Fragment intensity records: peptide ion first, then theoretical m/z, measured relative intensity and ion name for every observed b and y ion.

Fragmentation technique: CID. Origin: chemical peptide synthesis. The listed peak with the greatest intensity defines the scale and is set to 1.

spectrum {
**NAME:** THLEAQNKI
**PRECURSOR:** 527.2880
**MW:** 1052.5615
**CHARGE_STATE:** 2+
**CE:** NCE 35
m/z | intensity | annotation
239.1139 | 0.57 | b2
241.1239 | 0.01 | b4²⁺
260.1969 | 0.03 | y2
340.6718 | 0.01 | b6²⁺
352.1979 | 0.36 | b3
374.2398 | 0.05 | y3
397.6932 | 0.01 | b7²⁺
408.2347 | 0.06 | y7²⁺
461.7407 | 0.22 | b8²⁺
476.7642 | 0.25 | y8²⁺
481.2405 | 0.22 | b4
502.2984 | 0.05 | y4
552.2776 | 0.14 | b5
573.3355 | 0.19 | y5
680.3362 | 0.29 | b6
702.3781 | 0.36 | y6
794.3792 | 0.23 | b7
815.4622 | 1.00 | y7
922.4741 | 0.06 | b8
952.5211 | 0.01 | y8
}

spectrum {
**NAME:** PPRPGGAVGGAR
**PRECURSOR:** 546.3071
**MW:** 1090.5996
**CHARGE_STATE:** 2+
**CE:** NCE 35
m/z | intensity | annotation
175.1190 | 0.05 | y1
195.1128 | 0.01 | b2
246.1561 | 0.01 | y2
294.1666 | 0.01 | y7²⁺
303.1775 | 0.01 | y3
317.1770 | 0.01 | b7²⁺
351.2139 | 0.12 | b3
360.1990 | 0.02 | y4
366.7112 | 0.01 | b8²⁺
371.2037 | 0.04 | y9²⁺
395.2219 | 0.01 | b9²⁺
423.7327 | 0.03 | b10²⁺
448.2667 | 0.01 | b4
449.2543 | 0.68 | y10²⁺
459.2512 | 0.05 | b11²⁺
459.2674 | 0.05 | y5
497.7807 | 0.24 | y11²⁺
505.2881 | 0.02 | b5
530.3045 | 0.01 | y6
562.3096 | 0.01 | b6
587.3260 | 0.02 | y7
633.3467 | 0.03 | b7
644.3475 | 0.02 | y8
732.4152 | 0.07 | b8
741.4002 | 1.00 | y9
789.4366 | 0.02 | b9
846.4581 | 0.03 | b10
897.5013 | 0.01 | y10
917.4952 | 0.16 | b11
994.5541 | 0.01 | y11
}

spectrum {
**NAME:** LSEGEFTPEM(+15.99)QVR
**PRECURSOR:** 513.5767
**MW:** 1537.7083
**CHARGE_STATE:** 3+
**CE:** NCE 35
m/z | intensity | annotation
175.1190 | 0.07 | y1
201.1234 | 0.03 | b2
274.1874 | 0.16 | y2
275.1443 | 0.02 | y4²⁺
330.1660 | 0.01 | b3
387.1874 | 0.01 | b4
388.1920 | 0.02 | y6²⁺
402.2459 | 0.02 | y3
512.2501 | 0.01 | y8²⁺
549.2814 | 0.01 | y4
576.7713 | 0.02 | y9²⁺
663.2985 | 0.13 | b6
669.8033 | 0.03 | y11²⁺
678.3239 | 0.01 | y5
713.3194 | 1.00 | y12²⁺
764.3461 | 0.02 | b7
775.3767 | 0.01 | y6
861.3989 | 0.01 | b8
876.4244 | 0.01 | y7
990.4415 | 0.01 | b9
1137.4769 | 0.01 | b10
1152.5354 | 0.01 | y9
}